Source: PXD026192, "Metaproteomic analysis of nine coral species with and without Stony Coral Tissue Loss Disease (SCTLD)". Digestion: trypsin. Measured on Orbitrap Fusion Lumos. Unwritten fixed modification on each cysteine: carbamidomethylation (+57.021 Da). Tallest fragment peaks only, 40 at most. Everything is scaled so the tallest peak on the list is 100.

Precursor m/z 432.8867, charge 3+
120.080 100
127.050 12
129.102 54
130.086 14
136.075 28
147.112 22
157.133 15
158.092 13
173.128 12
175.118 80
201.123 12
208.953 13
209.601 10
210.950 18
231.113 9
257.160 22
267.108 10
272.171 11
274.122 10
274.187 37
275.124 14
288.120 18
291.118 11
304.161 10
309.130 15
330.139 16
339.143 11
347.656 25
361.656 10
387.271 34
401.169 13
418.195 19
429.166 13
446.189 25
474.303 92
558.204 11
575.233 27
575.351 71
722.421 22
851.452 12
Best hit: GNHHEFTSLVR
Match confidence: 99%
Share of listed intensity explained: 70% | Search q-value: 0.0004
Ion assignments: [(120.080, "imm F"), (158.092, "y1-NH3"), (173.128, "internal SL-CO"), (175.118, "y1"), (201.123, "internal SL"), (257.160, "y2-NH3"), (267.108, "internal HE"), (274.187, "y2"), (275.124, "internal HH"), (288.120, "b5(2+)"), (291.118, "b3-H2O"), (309.130, "b3"), (361.656, "b6(2+)"), (387.271, "y3"), (418.195, "a4"), (429.166, "b4-NH3"), (446.189, "b4"), (474.303, "y4"), (558.204, "b5-NH3"), (575.233, "b5"), (575.351, "y5"), (722.421, "y6"), (851.452, "y7")]